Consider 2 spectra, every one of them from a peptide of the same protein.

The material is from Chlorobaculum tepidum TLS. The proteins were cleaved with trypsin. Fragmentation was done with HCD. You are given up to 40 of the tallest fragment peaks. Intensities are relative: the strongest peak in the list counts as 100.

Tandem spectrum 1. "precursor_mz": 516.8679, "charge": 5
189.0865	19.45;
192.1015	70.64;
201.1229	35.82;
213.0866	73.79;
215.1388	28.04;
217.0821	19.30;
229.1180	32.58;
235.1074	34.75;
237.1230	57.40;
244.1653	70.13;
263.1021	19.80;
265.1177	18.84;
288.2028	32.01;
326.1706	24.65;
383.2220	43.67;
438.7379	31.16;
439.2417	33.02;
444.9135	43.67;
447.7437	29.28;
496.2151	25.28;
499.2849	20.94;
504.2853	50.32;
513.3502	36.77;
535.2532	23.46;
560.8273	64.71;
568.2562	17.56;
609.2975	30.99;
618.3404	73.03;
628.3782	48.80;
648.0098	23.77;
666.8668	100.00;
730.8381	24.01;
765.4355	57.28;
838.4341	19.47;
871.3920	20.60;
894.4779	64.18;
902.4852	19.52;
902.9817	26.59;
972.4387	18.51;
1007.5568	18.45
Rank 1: YTDFIHKDDLPDLLEHDRLPK
Confidence: 99%
What each peak is:
mz,ion
189.0865,TD-CO internal
201.1229,DL-CO internal
213.0866,PD internal
217.0821,TD internal
229.1180,DL internal
235.1074,DF-CO internal
237.1230,a2
244.1653,y2
263.1021,DF internal
265.1177,b2
326.1706,DLP internal
383.2220,y6++
438.7379,y7-H2O++
439.2417,y7-H2O++ 13C
444.9135,y11+++
447.7437,y7++
496.2151,HKDD internal
504.2853,y8++
513.3502,y4
560.8273,y9++
568.2562,b9++
618.3404,y10++
628.3782,y5
666.8668,y11++
730.8381,b12++
765.4355,y6
838.4341,y14++
894.4779,y7
902.4852,y15++
902.9817,y15++ 13C
1007.5568,y8

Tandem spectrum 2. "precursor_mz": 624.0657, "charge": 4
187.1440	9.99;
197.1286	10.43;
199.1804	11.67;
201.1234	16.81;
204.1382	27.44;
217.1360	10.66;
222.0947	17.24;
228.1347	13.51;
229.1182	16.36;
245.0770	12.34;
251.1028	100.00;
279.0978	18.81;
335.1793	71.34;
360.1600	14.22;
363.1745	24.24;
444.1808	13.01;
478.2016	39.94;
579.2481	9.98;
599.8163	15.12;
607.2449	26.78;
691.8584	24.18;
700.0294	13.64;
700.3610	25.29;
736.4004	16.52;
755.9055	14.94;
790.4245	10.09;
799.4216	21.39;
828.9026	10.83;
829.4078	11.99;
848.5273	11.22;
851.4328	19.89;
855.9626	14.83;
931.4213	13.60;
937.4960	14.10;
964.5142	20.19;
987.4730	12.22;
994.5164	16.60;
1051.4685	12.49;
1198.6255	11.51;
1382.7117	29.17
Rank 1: DYVQNYLSKPSPHLDTLAFER
Confidence: 99%
What each peak is:
mz,ion
201.1234,LS internal
228.1347,VQ internal
229.1182,LD internal
251.1028,a2
279.0978,b2
360.1600,b3-H2O
599.8163,y10++
691.8584,y12++
736.4004,y6
755.9055,y13++
790.4245,y14-H2O++
799.4216,y14++
851.4328,y7
855.9626,y15++
937.4960,y16++
964.5142,y8
994.5164,y17++
1198.6255,y10
1382.7117,y12

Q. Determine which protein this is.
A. ADP-L-glycero-D-manno-heptose-6-epimerase (rfaD, Q8KCZ9).

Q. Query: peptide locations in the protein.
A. YTDFIHKDDLPDLLEHDRLPK (49-69), DYVQNYLSKPSPHLDTLAFER (311-331).

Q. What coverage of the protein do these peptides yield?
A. Sequence coverage: 42/332 residues, 13%.